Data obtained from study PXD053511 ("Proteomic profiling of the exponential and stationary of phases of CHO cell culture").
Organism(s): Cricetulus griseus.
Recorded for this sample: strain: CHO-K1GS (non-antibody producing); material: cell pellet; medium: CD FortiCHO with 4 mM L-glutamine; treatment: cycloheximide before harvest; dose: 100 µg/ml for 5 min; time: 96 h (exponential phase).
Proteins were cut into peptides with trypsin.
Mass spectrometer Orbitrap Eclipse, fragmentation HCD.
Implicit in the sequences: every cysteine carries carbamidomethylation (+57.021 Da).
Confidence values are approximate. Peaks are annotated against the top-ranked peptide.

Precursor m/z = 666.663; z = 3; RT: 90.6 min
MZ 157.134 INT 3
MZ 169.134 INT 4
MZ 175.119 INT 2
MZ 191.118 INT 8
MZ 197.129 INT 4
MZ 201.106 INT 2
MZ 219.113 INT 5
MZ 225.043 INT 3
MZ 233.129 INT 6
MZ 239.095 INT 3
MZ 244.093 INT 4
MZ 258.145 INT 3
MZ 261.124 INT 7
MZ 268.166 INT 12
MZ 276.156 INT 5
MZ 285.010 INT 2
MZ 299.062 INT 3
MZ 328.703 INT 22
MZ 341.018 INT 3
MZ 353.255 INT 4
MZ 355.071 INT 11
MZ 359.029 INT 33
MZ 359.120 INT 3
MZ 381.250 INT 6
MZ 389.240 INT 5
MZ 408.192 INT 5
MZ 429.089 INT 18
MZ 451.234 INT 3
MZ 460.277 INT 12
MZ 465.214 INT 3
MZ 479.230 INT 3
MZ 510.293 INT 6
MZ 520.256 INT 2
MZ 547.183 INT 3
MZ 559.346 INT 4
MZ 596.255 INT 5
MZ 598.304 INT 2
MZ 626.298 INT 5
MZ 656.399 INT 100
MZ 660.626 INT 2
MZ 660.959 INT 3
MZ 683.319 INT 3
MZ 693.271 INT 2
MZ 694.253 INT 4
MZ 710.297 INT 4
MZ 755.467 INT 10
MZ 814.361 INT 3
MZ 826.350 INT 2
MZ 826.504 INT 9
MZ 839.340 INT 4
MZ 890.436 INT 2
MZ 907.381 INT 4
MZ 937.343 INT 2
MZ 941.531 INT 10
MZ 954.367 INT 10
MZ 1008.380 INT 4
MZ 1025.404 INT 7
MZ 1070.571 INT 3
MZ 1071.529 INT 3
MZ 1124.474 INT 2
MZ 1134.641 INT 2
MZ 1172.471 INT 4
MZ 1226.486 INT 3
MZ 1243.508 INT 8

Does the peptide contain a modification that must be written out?
Nope.

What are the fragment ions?
276.156 [y2]; 389.240 [y3]; 460.277 [y4]; 559.346 [y5]; 656.399 [y6]; 328.703 [y6²⁺]; 755.467 [y7]; 826.504 [y8]; 941.531 [y9]; 1070.571 [y10]; 890.436 [y16²⁺]; 219.113 [b2]; 479.230 [b4]; 626.298 [b5]; 683.319 [b6]; 814.361 [b7]; 1172.471 [b10]; 1243.508 [b11]; 258.145 [y2-H2O]; 1226.486 [b11-NH3]; 191.118 [a2]; 451.234 [a4]; 598.304 [a5]; 169.134 [internal VP-CO]; 197.129 [internal VP]; 233.129 [internal PY-CO]; 244.093 [internal NE]; 261.124 [internal PY]; 268.166 [internal AVP]; 359.120 [internal NED]; 381.250 [internal PVAI]; 408.192 [internal PYF]; 465.214 [internal PYFG]; 510.293 [internal PVAIE]; 596.255 [internal PYFGM]; 710.297 [internal PYFGMN]

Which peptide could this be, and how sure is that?
FAPYFGMNEDAVPVAIEK (confidence 0.99)

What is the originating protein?
Carboxylic ester hydrolase (LOC100769145, A0A9J7FJ68), residues 405 to 422.